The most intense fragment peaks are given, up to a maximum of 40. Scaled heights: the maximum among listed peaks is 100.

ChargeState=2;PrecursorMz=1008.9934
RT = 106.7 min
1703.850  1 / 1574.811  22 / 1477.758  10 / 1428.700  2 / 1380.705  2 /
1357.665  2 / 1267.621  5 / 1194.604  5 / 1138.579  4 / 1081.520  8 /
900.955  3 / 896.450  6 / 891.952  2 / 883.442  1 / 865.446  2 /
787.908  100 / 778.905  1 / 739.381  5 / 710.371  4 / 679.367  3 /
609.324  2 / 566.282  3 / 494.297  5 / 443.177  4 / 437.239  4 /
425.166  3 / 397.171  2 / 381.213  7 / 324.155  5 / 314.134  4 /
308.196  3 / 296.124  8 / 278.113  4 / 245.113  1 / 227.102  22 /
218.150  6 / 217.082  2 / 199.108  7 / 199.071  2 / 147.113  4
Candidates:
1. ESPEPPLEELWTDIYAK [confident]
PTMs: none | Molecular formula: C93H137N19O31 | Bond coverage: 14 of 16 | Protein match: Pyruvate dehydrogenase E1 component subunit alpha (pdhA, A1B8W4) | Taxon: Paracoccus denitrificans | Residues whose order the peaks leave open: E1-S2, E9-L10
Ion assignments:
  147.113 y1
  199.071 b2-H2O
  199.108 internal PE-CO
  217.082 b2
  218.150 y2
  227.102 internal PE
  296.124 b3-H2O
  308.196 internal PPL
  314.134 b3
  324.155 internal PEP
  381.213 y3
  425.166 b4-H2O
  437.239 internal EPPL
  443.177 b4
  494.297 y4
  566.282 internal PPLEE
  609.324 y5
  679.367 internal PPLEEL
  710.371 y6
  739.381 y12++
  778.905 y13-H2O++
  787.908 y13++
  891.952 y15-H2O++
  896.450 y7
  900.955 y15++
  1138.579 y9
  1267.621 y10
  1380.705 y11
  1477.758 y12
  1574.811 y13
  1703.850 y14

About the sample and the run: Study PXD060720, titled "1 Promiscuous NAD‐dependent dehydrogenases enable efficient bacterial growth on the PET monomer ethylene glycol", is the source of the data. This sample is of Paracoccus denitrificans SD1 origin. Proteolysis was carried out with trypsin. The measurements used Orbitrap Exploris 480 as the mass spectrometer and HCD for fragmentation.